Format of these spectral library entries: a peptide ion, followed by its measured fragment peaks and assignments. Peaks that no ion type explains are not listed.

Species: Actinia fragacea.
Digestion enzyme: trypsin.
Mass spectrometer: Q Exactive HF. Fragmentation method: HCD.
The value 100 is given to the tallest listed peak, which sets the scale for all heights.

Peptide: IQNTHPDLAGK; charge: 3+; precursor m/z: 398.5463
101.071 13 immonium Q
110.071 71 immonium H
129.102 100 y(1)-H2O
130.086 45 y(1)-NH3
147.112 64 y(1)
186.123 15 y(2)-H2O
204.133 36 y(2)
242.149 12 b(2)
275.169 21 y(3)
300.670 13 y(6)++
369.197 19 y(7)++
388.253 20 y(4)
503.279 61 y(5)
531.766 20 y(10)-H2O++
532.260 51 y(10)-NH3++
600.331 96 y(6)
789.348 12 b(7)-NH3
Posterior probability: 99%

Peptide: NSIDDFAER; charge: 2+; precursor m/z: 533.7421
102.055 15 immonium E
120.080 44 immonium F
173.128 19 int SI-CO
174.086 32 a(2)
175.118 29 y(1)
184.071 14 b(2)-H2O
201.122 12 int SI
202.081 32 b(2)
297.154 13 b(3)-H2O
315.164 9 b(3)
375.196 13 y(3)
522.264 45 y(4)
637.289 33 y(5)
752.316 100 y(6)
865.400 43 y(7)
952.431 11 y(8)
Posterior probability: 99%

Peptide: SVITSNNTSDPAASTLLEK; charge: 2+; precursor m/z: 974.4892
129.102 7 y(1)-H2O
147.112 10 y(1)
159.112 20 a(2)
187.107 45 b(2)
215.138 20 int IT
258.144 9 y(2)-H2O
276.154 12 y(2)
300.190 28 b(3)
383.227 7 b(4)-H2O
389.238 20 y(3)
401.238 19 b(4)
417.170 9 int TSNN
470.259 10 b(5)-H2O
502.321 11 y(4)
603.366 12 y(5)
690.400 25 y(6)
761.439 14 y(7)
929.525 100 y(9)
1044.554 21 y(10)
1131.584 35 y(11)
1232.632 21 y(12)
1346.675 18 y(13)
1460.711 17 y(14)
1530.724 6 y(15)-NH3
1547.747 16 y(15)
1548.751 19 y(15) isotope
1648.786 10 y(16)
1649.794 15 y(16) isotope
Posterior probability: 99%

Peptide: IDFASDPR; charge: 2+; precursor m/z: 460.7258
120.080 38 immonium F
175.118 12 y(1)
201.122 16 a(2)
229.117 15 b(2)
255.144 5 y(2)-NH3
272.170 100 y(2)
545.265 6 y(5)
692.333 13 y(6)
807.358 11 y(7)
Posterior probability: 99%